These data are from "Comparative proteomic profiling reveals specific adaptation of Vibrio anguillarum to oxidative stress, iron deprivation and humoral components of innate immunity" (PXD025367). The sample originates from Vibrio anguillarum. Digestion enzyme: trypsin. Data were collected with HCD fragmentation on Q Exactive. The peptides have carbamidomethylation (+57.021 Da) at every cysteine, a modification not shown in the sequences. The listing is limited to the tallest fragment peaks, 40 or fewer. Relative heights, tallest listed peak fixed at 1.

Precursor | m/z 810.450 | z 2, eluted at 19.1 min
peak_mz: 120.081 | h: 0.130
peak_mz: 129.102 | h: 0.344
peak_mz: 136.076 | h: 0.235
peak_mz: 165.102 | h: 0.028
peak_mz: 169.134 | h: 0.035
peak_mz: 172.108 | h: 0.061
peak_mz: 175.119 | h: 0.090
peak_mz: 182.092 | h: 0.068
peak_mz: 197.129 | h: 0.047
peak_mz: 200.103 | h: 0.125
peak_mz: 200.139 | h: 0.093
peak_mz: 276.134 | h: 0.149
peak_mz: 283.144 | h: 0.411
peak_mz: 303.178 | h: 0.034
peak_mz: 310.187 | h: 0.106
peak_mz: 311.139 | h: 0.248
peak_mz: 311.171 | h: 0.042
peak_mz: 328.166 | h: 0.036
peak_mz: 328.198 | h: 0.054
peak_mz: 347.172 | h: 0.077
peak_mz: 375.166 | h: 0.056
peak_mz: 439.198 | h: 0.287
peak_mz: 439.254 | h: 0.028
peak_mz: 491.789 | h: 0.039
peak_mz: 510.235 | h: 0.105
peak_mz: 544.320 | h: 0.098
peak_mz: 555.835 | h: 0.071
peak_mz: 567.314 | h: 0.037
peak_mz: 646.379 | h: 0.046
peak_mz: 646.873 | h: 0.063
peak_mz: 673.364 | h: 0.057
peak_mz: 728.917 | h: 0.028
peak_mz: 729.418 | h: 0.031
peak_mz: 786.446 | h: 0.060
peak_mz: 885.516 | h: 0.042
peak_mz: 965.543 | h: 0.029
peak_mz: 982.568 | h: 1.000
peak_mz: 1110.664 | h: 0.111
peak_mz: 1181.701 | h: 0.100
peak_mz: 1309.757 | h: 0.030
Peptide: YFQAKPVIEQIQR - 0.99
Formula: C75H118N20O20
Explained intensity: 86%
Bonds covered: 11 of 12
Organism: Vibrio anguillarum
Precursor neutral mass: 1618.885 Da
Order not shown by the fragments: Q10-I11
Fragment matches:
imm. F	120.081
imm. Y	136.076
internal-PV-CO	169.134
internal-QA-CO	172.108
y1	175.119
internal-PV	197.129
internal-QA	200.103
internal-AK	200.139
internal-FQ	276.134
a2	283.144
y2	303.178
b2	311.139
internal-QAK	328.198
internal-FQA	347.172
b3	439.198
internal-PVIE	439.254
y8^2	491.789
b4	510.235
y4	544.320
y9^2	555.835
internal-PVIEQ	567.314
y11-H2O^2	646.379
y11-NH3^2	646.873
y5	673.364
y12^2	728.917
y12^2 M+1	729.418
y6	786.446
y7	885.516
y8-NH3	965.543
y8	982.568
y9	1110.664
y10	1181.701
y11	1309.757